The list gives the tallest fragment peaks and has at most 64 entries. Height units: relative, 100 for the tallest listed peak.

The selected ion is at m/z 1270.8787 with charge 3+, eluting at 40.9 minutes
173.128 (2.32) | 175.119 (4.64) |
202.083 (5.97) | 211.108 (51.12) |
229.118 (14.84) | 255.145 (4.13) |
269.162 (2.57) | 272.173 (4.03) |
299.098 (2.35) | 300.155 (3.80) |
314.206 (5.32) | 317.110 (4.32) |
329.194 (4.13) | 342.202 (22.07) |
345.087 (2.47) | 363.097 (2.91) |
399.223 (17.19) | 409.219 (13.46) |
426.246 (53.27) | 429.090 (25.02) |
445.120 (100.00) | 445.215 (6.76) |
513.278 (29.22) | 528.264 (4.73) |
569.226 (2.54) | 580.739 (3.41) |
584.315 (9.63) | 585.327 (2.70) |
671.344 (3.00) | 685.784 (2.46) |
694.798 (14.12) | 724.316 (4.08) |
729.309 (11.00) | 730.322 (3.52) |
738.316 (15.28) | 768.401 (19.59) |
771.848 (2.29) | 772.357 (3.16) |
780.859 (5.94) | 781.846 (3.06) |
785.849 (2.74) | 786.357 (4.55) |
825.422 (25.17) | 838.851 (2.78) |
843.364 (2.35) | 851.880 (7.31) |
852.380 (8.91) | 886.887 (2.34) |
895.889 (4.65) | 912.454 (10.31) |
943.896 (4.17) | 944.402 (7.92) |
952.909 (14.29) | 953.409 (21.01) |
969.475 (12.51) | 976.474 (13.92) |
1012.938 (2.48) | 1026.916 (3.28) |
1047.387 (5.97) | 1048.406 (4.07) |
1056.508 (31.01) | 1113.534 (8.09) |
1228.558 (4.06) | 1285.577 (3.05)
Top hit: [Acetyl]-SVLGEYERHC[Carbamidomethyl]DSINSDFGSESGGGGDSGSGPSASPGPR, almost certain, 99%
PTMs: acetylation on the N-terminus and carbamidomethylation on C10; Molecular formula: C154H232N48O64S; Explained intensity: 73%; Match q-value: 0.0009; From protein: Serine/threonine-protein kinase Nek9 (Nek9, A0A8I6AQL7); Location: 2-39
Labelled peaks: y1 (175.119), int NS (202.083), b2-H2O (211.108), b2 (229.118), y2-NH3 (255.145), y2 (272.173), int NSD-H2O (299.098), int LGE (300.155), a3 (314.206), int NSD (317.110), y3 (329.194), b3 (342.202), int C[Carbamidomethyl]DS-H2O (345.087), int C[Carbamidomethyl]DS (363.097), b4 (399.223), y4-NH3 (409.219), y4 (426.246), y5 (513.278), b5 (528.264), int RHC[Carbamidomethyl]D (569.226), y6 (584.315), y6 M+1 (585.327), y7 (671.344), b11²⁺ (694.798), b12-H2O²⁺ (729.309), b12²⁺ (738.316), y8 (768.401), b13-H2O²⁺ (785.849), b13-H2O²⁺ M+1 (786.357), y9 (825.422), b14-NH3²⁺ (843.364), b14²⁺ (851.880), b14²⁺ M+1 (852.380), b15-NH3²⁺ (886.887), y10 (912.454), b16-H2O²⁺ (943.896), b16-NH3²⁺ (944.402), b16²⁺ (952.909), b16²⁺ M+1 (953.409), y11 (969.475), b8 (976.474), y12 (1056.508), b9 (1113.534), y14 (1228.558), y15 (1285.577)

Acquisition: The biological source of the sample is Rattus rattus. Conditions of this sample: material: INS-1E insulinoma cells; strain: INS-1E. The peptides result from digestion with trypsin. The fragmentation method was HCD, and the measurements were made on LTQ Orbitrap Velos.